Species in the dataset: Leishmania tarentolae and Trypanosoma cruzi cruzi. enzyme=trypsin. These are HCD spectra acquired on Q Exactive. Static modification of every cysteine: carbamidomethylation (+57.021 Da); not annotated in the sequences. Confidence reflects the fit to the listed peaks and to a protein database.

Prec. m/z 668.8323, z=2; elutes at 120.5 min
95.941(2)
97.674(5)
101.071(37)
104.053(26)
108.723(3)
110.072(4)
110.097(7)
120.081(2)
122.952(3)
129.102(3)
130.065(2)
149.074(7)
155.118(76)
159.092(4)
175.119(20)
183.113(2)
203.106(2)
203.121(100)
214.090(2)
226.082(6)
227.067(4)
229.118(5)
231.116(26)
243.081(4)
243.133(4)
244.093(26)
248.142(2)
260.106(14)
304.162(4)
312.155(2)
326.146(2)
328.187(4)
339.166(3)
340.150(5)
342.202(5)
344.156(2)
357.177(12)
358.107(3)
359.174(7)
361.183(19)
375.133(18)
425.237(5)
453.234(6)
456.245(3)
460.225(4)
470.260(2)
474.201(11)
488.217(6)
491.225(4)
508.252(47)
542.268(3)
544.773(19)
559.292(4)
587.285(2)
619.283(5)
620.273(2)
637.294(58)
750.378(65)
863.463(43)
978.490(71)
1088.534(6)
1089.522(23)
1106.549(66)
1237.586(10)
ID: VMQDLLEFGER
Probability correct: 99%
Alternative assignments: none in contention
Modifications: none
Elemental formula: C58H93N15O19S
Monoisotopic mass: 1335.6493 Da
Share of listed intensity explained: 81%
Cleavages seen: 10 of 10
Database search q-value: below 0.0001
Protein match: Pentacotripeptide-repeat region of PRORP domain-containing protein (LtaPh_2017200, A0A640KET7)
Location: 92-102
Species: Leishmania tarentolae
Order not fixed by the main ion series: none
Interpreted peaks:
ion	m/z
Imm-Q	101.071
Imm-M	104.053
Imm-F	120.081
y1	175.119
a2	203.121
DL internal	229.118
b2	231.116
LE internal	243.133
QD internal	244.093
MQ internal	260.106
y2	304.162
DLL internal	342.202
y3-17	344.156
QDL internal	357.177
b3	359.174
y3	361.183
MQD internal	375.133
QDLL internal	470.260
b4	474.201
MQDL internal	488.217
y4-17	491.225
y4	508.252
y9-18^2	544.773
a5	559.292
b5	587.285
y5-18	619.283
y5-17	620.273
y5	637.294
y6	750.378
y7	863.463
y8	978.490
y9-18	1088.534
y9-17	1089.522
y9	1106.549
y10	1237.586